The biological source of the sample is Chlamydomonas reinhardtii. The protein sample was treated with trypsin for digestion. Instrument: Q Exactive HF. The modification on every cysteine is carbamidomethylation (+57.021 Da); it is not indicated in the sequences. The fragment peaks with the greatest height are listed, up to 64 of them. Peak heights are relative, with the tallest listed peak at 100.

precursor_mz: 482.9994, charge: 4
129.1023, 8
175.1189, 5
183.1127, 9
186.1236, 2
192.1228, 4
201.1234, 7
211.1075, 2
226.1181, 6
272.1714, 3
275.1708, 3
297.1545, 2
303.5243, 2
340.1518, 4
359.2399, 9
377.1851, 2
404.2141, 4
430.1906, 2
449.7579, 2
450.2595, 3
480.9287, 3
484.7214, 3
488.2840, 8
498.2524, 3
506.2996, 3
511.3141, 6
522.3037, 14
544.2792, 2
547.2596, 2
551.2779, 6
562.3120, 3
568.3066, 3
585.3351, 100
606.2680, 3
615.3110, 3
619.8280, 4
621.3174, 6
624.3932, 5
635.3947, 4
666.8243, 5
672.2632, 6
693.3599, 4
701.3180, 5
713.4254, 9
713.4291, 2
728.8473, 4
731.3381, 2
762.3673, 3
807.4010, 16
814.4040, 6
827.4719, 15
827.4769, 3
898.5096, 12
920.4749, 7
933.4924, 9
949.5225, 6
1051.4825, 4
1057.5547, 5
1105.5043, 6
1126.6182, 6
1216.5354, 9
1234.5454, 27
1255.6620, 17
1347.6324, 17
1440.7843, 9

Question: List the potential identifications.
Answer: EVEMGKEDLANKPEAIR (very high, 99%)

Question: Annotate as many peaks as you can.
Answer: 585.34 (y(5)), 1255.66 (y(11)), 827.47 (y(7)), 898.51 (y(8)), 1440.78 (y(13)), 359.24 (y(3)), 488.28 (y(4)), 201.12 (a(2)), 1126.62 (y(10)), 175.12 (y(1)), 340.15 (b(3)-H2O), 480.93 (y(13)+++), 506.30 (y(9)++), 568.31 (y(5)-NH3), 450.26 (y(8)++ M+1), 449.76 (y(8)++), 430.19 (internal-GKED), 186.12 (internal-GK), 211.11 (b(2)-H2O), 713.43 (y(6))

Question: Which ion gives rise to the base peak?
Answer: That's y(5) at m/z 585.3351, in other words the last 5 residues (PEAIR), charge 1+.